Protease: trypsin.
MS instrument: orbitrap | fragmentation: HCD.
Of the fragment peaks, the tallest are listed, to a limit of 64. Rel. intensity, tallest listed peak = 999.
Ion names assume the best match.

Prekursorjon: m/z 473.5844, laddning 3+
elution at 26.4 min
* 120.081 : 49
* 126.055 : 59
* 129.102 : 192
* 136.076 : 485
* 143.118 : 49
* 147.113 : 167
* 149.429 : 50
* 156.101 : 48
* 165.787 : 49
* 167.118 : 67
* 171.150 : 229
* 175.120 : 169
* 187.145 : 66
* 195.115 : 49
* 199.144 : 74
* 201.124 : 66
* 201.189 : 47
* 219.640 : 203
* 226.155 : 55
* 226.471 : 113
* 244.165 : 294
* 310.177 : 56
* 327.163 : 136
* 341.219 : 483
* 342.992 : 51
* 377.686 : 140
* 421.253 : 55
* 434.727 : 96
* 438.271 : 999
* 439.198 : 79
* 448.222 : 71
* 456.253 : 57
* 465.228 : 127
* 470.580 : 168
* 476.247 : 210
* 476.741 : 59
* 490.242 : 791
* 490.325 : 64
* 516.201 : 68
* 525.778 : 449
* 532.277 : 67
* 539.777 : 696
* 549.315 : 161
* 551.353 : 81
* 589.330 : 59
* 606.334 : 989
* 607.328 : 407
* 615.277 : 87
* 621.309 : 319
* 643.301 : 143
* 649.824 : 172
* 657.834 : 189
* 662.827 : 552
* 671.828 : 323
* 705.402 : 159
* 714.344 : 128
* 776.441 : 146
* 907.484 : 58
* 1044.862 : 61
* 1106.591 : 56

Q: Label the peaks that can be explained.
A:
F immonium 120.081
a2 171.150
y1 175.120
b2 199.144
y3 421.253
y5 549.315
y6 606.334
b7 643.301
y7 705.402
b8 714.344
y8 776.441

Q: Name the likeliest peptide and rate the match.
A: VVDGSGQAVGGAFVR
Confidence: 0.99

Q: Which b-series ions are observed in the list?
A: b2, b7 and b8.

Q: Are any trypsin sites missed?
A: There are none.